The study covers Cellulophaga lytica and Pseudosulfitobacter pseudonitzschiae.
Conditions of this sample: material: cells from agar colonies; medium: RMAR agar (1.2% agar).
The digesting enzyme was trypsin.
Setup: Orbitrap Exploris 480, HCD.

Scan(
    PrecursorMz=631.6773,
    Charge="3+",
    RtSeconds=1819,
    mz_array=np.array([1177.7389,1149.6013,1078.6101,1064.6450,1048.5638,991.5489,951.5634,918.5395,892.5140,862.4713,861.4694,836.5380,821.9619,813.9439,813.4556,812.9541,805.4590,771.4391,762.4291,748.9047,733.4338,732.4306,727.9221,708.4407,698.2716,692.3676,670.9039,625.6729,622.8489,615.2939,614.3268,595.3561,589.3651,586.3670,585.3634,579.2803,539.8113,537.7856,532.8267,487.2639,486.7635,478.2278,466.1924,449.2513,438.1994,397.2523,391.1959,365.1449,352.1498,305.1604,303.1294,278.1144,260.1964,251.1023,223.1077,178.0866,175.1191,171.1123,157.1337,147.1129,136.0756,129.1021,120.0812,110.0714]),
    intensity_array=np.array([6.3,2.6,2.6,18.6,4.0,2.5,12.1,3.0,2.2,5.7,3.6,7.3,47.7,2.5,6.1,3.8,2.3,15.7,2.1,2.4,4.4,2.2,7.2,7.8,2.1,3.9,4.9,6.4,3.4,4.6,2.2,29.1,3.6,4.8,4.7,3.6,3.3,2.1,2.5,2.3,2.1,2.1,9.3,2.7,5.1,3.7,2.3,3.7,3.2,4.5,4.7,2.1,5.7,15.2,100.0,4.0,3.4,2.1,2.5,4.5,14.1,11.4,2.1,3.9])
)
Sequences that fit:
1. SYTSNYILDKLPTHLK (prob. 99%)
Modified residues: none
Precursor error: +3.0 ppm
Cleavages seen: 13 of 15
Identified fragments:
ion	m/z
y1+ +K	147.1129
y2+ +L	260.1964
y3+ +H	397.2523
y5+ +PT	595.3561
y6+ +L	708.4407
y7+ +K	836.5380
y8+ +D	951.5634
y9+ +L	1064.6450
y9++	532.8267
y10+ +I	1177.7389
y10++	589.3651
y11++ +Y	670.9039
y12++ +N	727.9221
y13++ +S	771.4391
y14++ +T	821.9619
b2+ +SY	251.1023
b3+ +T	352.1498
y1-H2O+	129.1021
y13-H2O++	762.4291
y14-H2O++	812.9541
y14-NH3++	813.4556
b6-H2O+	698.2716
a2+	223.1077
prec-H2O+++	625.6729
int. NY	278.1144
int. TSN	303.1294
int. SNY	365.1449
int. NYI	391.1959
int. LPTH	449.2513
int. YTSN	466.1924
int. SNYI	478.2278
Imm-H	110.0714
Imm-Y	136.0756